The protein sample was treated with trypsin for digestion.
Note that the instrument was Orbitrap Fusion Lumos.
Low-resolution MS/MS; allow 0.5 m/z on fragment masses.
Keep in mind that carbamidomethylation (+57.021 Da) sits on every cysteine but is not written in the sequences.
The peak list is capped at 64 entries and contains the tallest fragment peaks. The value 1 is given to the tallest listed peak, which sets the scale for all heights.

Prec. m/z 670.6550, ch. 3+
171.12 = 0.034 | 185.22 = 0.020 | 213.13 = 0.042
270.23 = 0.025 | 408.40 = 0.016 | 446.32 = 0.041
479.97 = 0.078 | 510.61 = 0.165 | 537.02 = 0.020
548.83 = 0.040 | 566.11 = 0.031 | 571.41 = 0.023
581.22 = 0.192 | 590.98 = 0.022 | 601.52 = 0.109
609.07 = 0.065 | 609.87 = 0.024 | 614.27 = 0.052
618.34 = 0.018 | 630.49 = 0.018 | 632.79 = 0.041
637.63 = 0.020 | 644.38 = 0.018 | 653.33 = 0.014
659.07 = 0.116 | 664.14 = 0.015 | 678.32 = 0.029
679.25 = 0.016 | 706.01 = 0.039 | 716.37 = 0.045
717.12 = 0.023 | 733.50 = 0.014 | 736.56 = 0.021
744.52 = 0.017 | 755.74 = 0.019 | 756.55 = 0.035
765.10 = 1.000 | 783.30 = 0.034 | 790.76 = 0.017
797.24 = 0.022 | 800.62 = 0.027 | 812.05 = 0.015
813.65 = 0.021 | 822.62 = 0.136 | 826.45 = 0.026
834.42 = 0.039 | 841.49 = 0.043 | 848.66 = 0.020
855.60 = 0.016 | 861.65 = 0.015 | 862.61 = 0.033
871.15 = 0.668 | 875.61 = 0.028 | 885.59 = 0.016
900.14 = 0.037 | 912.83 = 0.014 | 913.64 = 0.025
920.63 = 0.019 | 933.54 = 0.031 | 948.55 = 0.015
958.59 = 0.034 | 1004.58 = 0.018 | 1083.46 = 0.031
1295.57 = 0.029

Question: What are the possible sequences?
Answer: GLVPDPDDAGDSPRGDGTLR (almost certain, 99%)

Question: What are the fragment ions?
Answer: 765.10 -> y15(2+), 871.15 -> y17(2+), 581.22 -> y17(3+), 510.61 -> y15(3+), 822.62 -> y16(2+), 659.07 -> y13(2+), 601.52 -> y12(2+), 479.97 -> y9(2+), 446.32 -> y4, 171.12 -> b2, 958.59 -> y9, 566.11 -> y11(2+)